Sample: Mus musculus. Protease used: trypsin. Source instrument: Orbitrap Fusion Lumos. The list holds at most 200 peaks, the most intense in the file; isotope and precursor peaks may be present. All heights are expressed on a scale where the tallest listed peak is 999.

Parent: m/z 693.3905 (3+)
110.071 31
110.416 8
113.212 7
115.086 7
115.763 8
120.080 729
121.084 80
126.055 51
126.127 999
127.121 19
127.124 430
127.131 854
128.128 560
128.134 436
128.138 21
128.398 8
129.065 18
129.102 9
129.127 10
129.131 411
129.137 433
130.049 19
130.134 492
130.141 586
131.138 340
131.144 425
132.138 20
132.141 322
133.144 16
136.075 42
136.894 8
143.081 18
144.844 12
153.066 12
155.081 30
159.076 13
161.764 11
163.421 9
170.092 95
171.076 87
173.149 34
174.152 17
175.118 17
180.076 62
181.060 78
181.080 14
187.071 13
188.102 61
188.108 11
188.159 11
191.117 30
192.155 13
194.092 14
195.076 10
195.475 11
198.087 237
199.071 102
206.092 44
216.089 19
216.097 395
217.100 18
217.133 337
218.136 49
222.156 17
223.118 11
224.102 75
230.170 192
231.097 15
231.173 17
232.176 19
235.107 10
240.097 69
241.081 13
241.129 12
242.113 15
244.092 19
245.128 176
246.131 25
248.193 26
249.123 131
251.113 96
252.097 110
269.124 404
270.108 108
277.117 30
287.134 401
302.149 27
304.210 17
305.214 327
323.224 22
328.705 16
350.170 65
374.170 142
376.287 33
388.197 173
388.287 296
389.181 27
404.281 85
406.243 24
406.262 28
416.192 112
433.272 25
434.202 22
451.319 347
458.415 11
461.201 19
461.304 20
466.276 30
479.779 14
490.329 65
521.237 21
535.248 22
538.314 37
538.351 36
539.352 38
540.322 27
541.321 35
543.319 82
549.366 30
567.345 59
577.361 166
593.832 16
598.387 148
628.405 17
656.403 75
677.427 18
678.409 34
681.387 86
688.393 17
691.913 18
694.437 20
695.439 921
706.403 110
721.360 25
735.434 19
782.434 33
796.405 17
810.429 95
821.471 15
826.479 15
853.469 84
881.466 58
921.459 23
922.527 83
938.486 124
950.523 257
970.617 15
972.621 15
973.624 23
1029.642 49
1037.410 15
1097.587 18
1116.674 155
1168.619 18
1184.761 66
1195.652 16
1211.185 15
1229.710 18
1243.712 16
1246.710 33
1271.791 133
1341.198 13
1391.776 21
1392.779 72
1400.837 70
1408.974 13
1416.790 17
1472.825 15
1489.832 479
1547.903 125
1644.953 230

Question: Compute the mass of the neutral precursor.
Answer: Subtract 1.00728 from the m/z and multiply the result by 3: 2077.150 Da.

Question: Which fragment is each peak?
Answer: 451.319: y1; 598.387: y2; 695.439: y3; 1184.761: y5; 1271.791: y6; 1400.837: y7; 1547.903: y8; 1644.953: y9; 216.097: b2; 287.134: b3; 434.202: b4; 677.427: y3-H2O; 678.409: y3-NH3; 198.087: b2-H2O; 199.071: b2-NH3; 269.124: b3-H2O; 270.108: b3-NH3; 416.192: b4-H2O; 188.102: a2; 159.076: SA internal; 217.133: FP-CO internal; 245.128: FP internal; 249.123: FE-CO internal; 277.117: FE internal; 374.170: PFE internal; 461.201: PFES internal; 490.329: GK(tmtpro) internal; 521.237: FPFE internal; 577.361: SGK(tmtpro) internal; 706.403: ESGK(tmtpro) internal; 950.523: PFESGK(tmtpro) internal; 120.080: imm(F); 305.214: cleaved tag; 126.127: reporter; 127.121: reporter; 127.124: reporter; 127.131: reporter; 128.128: reporter; 128.134: reporter; 128.138: reporter; 129.127: reporter; 129.131: reporter; 129.137: reporter; 130.134: reporter; 130.141: reporter; 131.138: reporter; 131.144: reporter; 132.138: reporter; 132.141: reporter; 133.144: reporter; 121.084: imm(F) isotope; 217.100: b2 isotope; 218.136: FP-CO internal isotope; 246.131: FP internal isotope

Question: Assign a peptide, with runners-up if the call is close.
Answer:
* QSAFPFESGK(tmtpro)PFK(tmtpro) (99%)

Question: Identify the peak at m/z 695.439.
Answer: The ion y3 gives the peak at m/z 695.439; it corresponds to the last 3 residues (PFK), charge 1+.

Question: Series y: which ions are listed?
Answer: y1, y2, y3, y5, y6, y7, y8 and y9.